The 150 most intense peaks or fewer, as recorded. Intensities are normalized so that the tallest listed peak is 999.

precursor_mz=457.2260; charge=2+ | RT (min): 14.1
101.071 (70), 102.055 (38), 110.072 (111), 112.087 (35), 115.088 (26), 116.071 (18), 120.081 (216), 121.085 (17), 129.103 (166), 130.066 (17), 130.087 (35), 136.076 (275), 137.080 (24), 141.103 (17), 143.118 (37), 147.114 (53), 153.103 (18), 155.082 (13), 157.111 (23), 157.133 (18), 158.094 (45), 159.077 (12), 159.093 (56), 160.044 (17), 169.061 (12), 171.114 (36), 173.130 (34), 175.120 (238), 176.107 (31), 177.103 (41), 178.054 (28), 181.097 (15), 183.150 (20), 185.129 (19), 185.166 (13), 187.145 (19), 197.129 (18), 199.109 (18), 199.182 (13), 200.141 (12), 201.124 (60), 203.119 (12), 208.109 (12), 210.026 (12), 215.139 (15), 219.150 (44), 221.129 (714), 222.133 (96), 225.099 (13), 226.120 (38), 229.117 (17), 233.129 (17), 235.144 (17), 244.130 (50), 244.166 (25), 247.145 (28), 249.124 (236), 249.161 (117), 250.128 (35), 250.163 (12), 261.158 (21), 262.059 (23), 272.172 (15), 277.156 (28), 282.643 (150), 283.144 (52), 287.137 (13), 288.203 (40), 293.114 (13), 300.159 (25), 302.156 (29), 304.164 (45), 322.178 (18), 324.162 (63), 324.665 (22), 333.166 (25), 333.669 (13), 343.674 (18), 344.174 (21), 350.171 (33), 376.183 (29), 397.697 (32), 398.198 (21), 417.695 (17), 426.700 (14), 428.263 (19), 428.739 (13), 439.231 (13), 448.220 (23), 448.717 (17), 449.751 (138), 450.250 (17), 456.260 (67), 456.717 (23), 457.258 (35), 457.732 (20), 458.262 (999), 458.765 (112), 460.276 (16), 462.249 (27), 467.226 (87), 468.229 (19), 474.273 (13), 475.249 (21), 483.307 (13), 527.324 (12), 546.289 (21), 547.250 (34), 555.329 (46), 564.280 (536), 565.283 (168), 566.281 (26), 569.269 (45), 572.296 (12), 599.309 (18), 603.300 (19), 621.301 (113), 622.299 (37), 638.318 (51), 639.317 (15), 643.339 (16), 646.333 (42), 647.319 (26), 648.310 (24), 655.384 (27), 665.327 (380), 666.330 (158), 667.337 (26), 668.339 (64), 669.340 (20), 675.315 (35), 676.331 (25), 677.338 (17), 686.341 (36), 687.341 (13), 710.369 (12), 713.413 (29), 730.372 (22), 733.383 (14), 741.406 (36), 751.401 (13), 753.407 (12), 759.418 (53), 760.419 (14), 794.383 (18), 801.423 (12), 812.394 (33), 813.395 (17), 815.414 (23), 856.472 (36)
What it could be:
1) TFTPYER (high)
PTMs: none | Formula: C42H60N10O13 | Error: +3.6 ppm | Explained intensity: 49% | Bonds covered: 6 of 6 | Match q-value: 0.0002 | From protein: Unconventional myosin-X (Myo10, F8VQB6) | Residues: 1874-1880 | Taxon: Mus musculus | Residues whose order the peaks leave open: none
Fragment matches: immonium E (102.06), immonium R-NH3 (112.09), immonium F (120.08), immonium F 13C (121.09), immonium Y (136.08), immonium Y 13C (137.08), y1-NH3+ (158.09), TP-CO internal (171.11), y1+ (175.12), TP-H2O internal (181.10), TP internal (199.11), a2+ (221.13), a2+ 13C (222.13), b2+ (249.12), b2+ 13C (250.13), y4++ (282.64), y4++ 13C (283.14), y2-NH3+ (287.14), YE internal (293.11), y2+ (304.16), a3+ (322.18), y5-H2O++ (324.16), y5-H2O++ 13C (324.67), y5++ (333.17), y5++ 13C (333.67), b3+ (350.17), y6-H2O++ (397.70), y6-H2O++ 13C (398.20), precursor-H2O++ (448.22), precursor-H2O++ 13C (448.72), y3+ (467.23), y3+ 13C (468.23), y4-NH3+ (547.25), y4+ (564.28), y4+ 13C (565.28), y4+ 13C2 (566.28), y5-H2O+ (647.32), y5+ (665.33), y5+ 13C (666.33), y5+ 13C2 (667.34), y6-H2O+ (794.38), y6+ (812.39), y6+ 13C (813.40)

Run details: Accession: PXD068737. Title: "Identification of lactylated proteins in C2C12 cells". The sample was obtained from Mus musculus. The study examines a lactate-responsive subtype of mitochondria-derived vesicles in mouse C2C12 muscle cells. Cells treated with lactate were lysed and lactylated proteins were enriched by immunoprecipitation with an anti-lactyl-lysine antibody and identified by LC-MS/MS. A single immunoprecipitation run is deposited. C2C12 cells treated with 50 mM lactate; lysates immunoprecipitated with anti-lactyl antibody; LC-MS/MS on Orbitrap Exploris 480. Conditions of this sample: strain: C2C12; material: cells; treatment: lactate; dose: 50 mM; extract: anti-lactyl-lysine immunoprecipitation. Protease used: trypsin. Acquisition: HCD on Orbitrap Exploris 480.